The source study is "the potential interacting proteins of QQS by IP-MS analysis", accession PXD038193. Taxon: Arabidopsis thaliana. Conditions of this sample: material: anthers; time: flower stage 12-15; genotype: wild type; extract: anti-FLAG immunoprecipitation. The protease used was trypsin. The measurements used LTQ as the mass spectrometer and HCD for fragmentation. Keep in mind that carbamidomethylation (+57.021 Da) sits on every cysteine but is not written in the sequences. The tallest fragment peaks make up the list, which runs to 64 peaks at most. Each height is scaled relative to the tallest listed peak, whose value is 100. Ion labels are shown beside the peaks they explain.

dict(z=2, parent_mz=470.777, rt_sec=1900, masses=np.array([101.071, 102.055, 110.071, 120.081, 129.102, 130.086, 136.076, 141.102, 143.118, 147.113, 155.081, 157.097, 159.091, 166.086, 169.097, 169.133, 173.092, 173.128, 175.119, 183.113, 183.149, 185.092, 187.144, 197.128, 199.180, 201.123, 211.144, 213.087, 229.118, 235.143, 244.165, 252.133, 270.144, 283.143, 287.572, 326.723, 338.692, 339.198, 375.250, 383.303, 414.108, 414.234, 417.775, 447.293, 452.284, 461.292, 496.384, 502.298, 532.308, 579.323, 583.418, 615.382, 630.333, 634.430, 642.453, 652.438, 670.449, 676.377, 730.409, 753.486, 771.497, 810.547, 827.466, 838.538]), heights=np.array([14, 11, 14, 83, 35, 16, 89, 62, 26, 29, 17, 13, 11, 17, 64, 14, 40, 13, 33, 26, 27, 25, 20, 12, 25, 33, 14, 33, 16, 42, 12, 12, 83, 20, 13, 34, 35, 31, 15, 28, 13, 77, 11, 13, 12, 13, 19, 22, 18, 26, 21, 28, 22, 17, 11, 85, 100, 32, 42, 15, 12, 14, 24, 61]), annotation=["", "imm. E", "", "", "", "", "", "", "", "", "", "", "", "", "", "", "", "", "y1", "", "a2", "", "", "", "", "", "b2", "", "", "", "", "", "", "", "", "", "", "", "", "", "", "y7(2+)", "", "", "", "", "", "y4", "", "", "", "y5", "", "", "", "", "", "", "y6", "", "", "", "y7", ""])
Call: LPDIEVVR
Estimated confidence: 0.90
Modified residues: none
Molecular formula: C42H73N11O13
Matched intensity: 15%
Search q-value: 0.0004
Order not shown by the fragments: E5-V7